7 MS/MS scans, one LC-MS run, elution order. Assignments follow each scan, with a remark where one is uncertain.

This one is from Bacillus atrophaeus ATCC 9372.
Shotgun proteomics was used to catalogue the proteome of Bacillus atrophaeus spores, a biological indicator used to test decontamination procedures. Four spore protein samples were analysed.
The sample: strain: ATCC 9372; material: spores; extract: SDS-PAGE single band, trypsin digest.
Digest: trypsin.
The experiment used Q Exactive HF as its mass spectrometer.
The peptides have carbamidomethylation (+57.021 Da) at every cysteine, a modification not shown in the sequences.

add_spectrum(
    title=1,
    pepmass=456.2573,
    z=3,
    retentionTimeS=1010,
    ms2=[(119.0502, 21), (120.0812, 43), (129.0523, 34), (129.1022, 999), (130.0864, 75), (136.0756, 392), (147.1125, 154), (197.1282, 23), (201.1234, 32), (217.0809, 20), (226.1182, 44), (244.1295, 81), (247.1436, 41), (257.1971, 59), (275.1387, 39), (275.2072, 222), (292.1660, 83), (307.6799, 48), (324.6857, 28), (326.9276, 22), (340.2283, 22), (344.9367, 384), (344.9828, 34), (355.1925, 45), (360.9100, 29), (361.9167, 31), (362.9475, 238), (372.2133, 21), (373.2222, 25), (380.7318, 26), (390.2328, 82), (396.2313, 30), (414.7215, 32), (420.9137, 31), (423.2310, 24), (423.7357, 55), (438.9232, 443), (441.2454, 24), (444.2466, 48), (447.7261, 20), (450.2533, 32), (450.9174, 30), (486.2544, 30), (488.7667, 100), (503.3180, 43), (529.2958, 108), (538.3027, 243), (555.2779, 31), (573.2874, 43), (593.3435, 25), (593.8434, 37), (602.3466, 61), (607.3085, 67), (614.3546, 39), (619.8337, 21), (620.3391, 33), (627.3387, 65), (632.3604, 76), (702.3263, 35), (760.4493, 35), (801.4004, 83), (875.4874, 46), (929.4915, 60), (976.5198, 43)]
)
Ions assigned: none made
Hits: unidentified

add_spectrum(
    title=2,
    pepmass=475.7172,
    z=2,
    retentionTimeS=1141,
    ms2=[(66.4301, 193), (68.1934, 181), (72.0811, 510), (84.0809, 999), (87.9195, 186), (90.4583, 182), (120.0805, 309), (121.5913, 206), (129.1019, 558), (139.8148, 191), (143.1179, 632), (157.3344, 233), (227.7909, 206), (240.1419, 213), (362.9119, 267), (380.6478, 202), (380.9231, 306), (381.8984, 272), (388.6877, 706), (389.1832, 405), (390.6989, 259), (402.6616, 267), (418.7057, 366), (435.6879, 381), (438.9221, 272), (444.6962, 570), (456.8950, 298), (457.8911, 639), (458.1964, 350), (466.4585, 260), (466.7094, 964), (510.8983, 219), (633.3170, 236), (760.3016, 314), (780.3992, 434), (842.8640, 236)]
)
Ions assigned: none made
Hits: no peptide assigned

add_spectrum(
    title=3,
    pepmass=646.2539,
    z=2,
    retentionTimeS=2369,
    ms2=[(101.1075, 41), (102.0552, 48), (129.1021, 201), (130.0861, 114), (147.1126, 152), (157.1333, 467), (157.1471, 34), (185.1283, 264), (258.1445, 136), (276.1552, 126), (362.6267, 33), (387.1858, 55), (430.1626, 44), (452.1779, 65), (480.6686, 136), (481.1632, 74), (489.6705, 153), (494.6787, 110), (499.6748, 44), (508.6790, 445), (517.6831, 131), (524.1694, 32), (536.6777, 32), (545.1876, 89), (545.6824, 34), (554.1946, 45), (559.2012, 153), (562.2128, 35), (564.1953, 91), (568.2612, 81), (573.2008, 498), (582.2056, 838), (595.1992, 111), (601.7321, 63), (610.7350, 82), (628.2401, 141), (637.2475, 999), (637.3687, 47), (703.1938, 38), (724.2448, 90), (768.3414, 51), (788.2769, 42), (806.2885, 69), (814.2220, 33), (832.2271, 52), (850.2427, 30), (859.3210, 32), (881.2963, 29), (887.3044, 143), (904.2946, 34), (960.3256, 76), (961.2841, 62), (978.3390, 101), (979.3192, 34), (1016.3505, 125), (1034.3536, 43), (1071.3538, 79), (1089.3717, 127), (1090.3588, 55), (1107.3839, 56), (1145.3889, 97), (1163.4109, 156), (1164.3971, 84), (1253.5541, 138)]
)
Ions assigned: none made
Hits: unknown

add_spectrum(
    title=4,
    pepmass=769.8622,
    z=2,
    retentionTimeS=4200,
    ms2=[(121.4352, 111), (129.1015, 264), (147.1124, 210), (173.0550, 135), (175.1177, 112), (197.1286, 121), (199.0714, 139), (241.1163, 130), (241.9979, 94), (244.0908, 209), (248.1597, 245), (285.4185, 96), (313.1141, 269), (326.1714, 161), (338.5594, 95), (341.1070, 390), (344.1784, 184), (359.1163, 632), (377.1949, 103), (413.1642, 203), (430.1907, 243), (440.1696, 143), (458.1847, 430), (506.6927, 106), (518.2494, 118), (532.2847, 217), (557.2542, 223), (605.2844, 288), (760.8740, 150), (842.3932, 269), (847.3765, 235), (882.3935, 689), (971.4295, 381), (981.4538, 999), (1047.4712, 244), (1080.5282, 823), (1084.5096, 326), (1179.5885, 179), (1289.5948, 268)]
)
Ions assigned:
* 147.1124 = y1
* 248.1597 = y2
* 458.1847 = b4
* 129.1015 = y1-H2O
* 440.1696 = b4-H2O
* 430.1907 = a4
Hits:
1. QEAEQKAVEM[Oxidation]MTK 25%
2. QEAEQKAVEMM[Oxidation]TK 20%

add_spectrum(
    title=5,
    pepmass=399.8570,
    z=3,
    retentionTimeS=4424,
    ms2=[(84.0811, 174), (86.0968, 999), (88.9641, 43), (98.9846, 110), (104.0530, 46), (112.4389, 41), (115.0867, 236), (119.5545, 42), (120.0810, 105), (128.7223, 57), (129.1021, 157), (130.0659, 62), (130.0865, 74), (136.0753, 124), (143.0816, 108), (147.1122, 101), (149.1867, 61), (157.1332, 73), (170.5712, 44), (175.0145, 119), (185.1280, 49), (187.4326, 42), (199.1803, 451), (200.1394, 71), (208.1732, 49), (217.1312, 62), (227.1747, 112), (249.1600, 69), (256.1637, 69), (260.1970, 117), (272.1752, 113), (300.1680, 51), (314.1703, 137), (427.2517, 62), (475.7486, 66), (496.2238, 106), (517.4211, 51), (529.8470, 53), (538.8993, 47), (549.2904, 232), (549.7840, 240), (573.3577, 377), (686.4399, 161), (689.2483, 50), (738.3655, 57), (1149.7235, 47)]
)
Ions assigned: none made
Hits: none found

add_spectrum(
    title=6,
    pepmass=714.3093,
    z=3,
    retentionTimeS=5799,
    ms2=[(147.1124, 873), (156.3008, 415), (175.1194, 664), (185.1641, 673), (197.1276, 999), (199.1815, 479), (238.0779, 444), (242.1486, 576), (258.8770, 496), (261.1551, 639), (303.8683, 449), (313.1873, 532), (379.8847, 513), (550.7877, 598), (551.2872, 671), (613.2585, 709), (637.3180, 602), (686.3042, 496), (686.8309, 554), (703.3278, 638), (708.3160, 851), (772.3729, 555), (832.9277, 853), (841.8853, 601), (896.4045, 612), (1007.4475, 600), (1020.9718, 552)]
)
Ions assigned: none made
Hits: not identified

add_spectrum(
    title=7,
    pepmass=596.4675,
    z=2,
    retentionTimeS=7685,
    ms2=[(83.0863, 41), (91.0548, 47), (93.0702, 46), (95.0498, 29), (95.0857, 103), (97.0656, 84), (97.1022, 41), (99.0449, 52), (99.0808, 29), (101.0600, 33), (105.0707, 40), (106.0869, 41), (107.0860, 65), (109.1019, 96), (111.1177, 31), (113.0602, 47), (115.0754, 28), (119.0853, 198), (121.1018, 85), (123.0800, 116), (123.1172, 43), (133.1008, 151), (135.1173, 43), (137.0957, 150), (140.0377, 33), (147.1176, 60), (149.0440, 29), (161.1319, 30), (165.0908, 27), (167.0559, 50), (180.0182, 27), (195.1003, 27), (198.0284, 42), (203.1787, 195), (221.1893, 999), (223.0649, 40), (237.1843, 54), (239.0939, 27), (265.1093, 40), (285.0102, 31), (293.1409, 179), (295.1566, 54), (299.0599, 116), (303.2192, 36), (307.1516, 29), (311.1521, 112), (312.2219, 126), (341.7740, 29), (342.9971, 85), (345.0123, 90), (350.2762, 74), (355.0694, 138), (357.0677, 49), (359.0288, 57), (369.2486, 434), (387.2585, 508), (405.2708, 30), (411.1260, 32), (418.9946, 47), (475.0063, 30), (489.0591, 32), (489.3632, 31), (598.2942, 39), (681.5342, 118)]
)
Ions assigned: none made
Hits: unknown